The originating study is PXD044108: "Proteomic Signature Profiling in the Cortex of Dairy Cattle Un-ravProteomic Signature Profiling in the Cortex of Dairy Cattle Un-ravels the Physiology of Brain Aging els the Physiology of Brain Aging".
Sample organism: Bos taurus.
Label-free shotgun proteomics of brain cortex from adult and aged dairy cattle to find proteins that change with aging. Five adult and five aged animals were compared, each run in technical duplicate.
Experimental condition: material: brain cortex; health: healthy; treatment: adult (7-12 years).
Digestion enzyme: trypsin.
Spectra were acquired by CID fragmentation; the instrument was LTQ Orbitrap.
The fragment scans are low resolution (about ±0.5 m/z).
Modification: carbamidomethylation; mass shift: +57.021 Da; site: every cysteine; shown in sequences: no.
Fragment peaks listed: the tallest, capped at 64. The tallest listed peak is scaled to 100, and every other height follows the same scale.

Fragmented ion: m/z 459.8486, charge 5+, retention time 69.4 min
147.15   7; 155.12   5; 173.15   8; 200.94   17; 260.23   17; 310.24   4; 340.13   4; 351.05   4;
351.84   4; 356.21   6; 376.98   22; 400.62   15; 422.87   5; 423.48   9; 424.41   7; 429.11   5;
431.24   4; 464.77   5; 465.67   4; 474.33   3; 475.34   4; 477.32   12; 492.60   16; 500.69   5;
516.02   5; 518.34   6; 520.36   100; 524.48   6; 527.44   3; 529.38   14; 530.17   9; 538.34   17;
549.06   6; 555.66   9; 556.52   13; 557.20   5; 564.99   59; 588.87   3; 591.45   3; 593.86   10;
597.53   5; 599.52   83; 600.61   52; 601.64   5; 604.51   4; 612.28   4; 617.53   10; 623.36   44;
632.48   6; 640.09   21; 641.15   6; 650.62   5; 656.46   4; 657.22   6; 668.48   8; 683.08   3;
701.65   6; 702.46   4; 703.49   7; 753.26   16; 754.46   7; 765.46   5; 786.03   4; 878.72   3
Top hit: AEEVAPKEELAAEAKVEKPEK
Certainty: secure, 99%
PTMs: none; Formula: C100H167N25O36; Theoretical neutral mass: 2294.2006 Da; Explained intensity: 38%; Backbone bonds with an ion: 9 of 20; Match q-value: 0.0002; Organism: Bos taurus; Observed mass: 2294.207 Da; Residues whose order the peaks leave open: A1-E2, E3-V4, P6-K7, E13-E20
What each peak is: y1 at 147.15 | a2 at 173.15 | b2 at 200.94 | y10(3+) at 376.98 | y11(3+) at 400.62 | b4 at 429.11 | b9(2+) at 492.60 | y9(2+) at 529.38 | y10(2+) at 564.99 | y16(3+) at 599.52 | y17(3+) at 623.36 | y14(2+) at 786.03